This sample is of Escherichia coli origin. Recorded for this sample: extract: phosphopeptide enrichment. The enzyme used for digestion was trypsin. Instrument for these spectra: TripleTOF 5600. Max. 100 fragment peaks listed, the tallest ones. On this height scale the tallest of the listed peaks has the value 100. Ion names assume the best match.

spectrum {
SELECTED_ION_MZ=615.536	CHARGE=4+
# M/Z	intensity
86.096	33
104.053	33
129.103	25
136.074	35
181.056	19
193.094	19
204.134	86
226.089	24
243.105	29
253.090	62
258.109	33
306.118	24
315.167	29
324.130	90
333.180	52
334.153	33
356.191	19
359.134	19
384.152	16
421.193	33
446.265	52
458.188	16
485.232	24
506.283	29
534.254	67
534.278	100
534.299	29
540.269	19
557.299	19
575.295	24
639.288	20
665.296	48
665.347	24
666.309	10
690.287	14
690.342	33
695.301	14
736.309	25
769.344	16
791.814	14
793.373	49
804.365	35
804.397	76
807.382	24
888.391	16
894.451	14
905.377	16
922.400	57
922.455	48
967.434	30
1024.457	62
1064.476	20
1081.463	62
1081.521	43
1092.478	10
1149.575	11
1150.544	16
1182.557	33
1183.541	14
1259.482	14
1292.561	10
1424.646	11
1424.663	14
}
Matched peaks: {"86.096": "imm. L/I", "104.053": "imm. M", "129.103": "y1-H2O", "136.074": "imm. Y", "204.134": "y2", "253.090": "b2", "258.109": "internal-QE", "306.118": "b3-H2O", "315.167": "y3-H2O", "324.130": "b3", "333.180": "y3", "356.191": "internal-INQ", "446.265": "y4", "485.232": "internal-QEIN", "557.299": "y5-H2O", "575.295": "y5", "665.296": "b6", "690.342": "y6", "793.373": "b7", "804.365": "y7", "905.377": "b8-NH3", "922.400": "b8", "967.434": "y8", "1024.457": "y9", "1081.463": "y10", "1292.561": "y12-H2O", "1424.646": "y13"}
Ranking:
1. DHAPLMQEINQTGGYNDEIEGK, probability 99%
PTMs: none
Monoisotopic mass: 2458.1071 Da
Cleavages seen: 15 of 21
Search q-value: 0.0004
From protein: ATP synthase subunit alpha (atpA, P0ABB2)
Residues: 478-499